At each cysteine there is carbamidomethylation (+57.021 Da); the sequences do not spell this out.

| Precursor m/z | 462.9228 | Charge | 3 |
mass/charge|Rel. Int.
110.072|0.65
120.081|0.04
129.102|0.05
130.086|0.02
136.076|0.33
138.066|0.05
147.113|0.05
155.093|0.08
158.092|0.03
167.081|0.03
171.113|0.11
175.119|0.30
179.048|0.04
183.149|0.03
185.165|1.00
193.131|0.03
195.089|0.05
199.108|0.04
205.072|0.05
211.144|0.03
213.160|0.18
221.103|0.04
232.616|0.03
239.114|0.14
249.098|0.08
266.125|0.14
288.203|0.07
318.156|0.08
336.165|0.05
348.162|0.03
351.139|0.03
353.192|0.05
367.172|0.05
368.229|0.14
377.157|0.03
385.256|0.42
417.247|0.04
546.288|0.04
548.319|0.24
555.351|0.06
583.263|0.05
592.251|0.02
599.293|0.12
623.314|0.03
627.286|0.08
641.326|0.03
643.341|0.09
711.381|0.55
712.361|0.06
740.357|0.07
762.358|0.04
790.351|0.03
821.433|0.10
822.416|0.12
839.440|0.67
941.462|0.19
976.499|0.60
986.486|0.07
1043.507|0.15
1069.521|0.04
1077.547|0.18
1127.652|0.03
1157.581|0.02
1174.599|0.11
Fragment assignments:
| m/z | ion |
|---|---|
| 175.119 | y1 +R |
| 288.203 | y2 +L |
| 385.256 | y3 +P |
| 193.131 | y3++ |
| 711.381 | y5 +YY |
| 976.499 | y7 +HQ |
| 1077.547 | y8 +T |
| 1174.599 | y9 +P |
| 213.160 | b2 +LV |
| 548.319 | b5 +PTH |
| 839.440 | b7 +QY |
| 158.092 | y1-NH3 |
| 368.229 | y3-NH3 |
| 1157.581 | y9-NH3 |
| 821.433 | b7-H2O |
| 822.416 | b7-NH3 |
| 185.165 | a2 |
| 171.113 | internal PT-CO |
| 183.149 | internal PL-CO |
| 199.108 | internal PT |
| 211.144 | internal PL |
| 221.103 | internal TH-H2O |
| 239.114 | internal TH |
| 266.125 | internal HQ |
| 318.156 | internal PTH-H2O |
| 336.165 | internal PTH |
| 367.172 | internal THQ |
| 592.251 | internal HQYY |
| 627.286 | internal PTHQY |
| 790.351 | internal PTHQYY |
| 110.072 | imm H |
| 136.076 | imm Y |
Match: LVPTHQYYPLR
Probability correct: 99%
Modified residues: none
Bond coverage: 9 of 10
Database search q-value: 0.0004

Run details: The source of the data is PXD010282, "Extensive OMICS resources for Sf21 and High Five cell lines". Species in the dataset: Spodoptera frugiperda and Trichoplusia ni. The sample: strain: Sf21; material: cells; extract: tryptic peptides, high pH reversed-phase prefractionated; method: MaxQuant Andromeda peak list, HCD FTMS. Proteolysis was carried out with trypsin. Charge deconvolution was applied to those fragments whose charge was readable.